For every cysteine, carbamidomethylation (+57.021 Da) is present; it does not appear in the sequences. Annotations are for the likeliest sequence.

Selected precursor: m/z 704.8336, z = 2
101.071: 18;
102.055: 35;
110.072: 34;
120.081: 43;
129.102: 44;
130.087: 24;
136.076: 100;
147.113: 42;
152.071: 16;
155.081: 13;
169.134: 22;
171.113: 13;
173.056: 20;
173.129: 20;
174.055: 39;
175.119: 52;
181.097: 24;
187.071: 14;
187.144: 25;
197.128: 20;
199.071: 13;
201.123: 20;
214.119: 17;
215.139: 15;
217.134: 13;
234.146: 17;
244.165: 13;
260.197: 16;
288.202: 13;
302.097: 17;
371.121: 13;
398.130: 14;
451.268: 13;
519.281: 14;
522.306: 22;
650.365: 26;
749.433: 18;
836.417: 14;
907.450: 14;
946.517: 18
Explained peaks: imm. E (102.055), imm. F (120.081), y1-18 (129.102), y1-17 (130.087), y1 (147.113), b2 (173.056), y2 (234.146), b3 (302.097), b4-18 (371.121), y5 (519.281), y8 (836.417), y9 (907.450)
Putative IDs:
1) DGESLAGP[Oxidation]FGLDSK, probability 70%

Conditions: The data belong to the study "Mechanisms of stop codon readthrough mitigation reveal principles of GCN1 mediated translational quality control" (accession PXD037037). Species listed for the study: Caenorhabditis elegans and Homo sapiens. Digestion: trypsin. Acquisition: HCD on Q Exactive HF.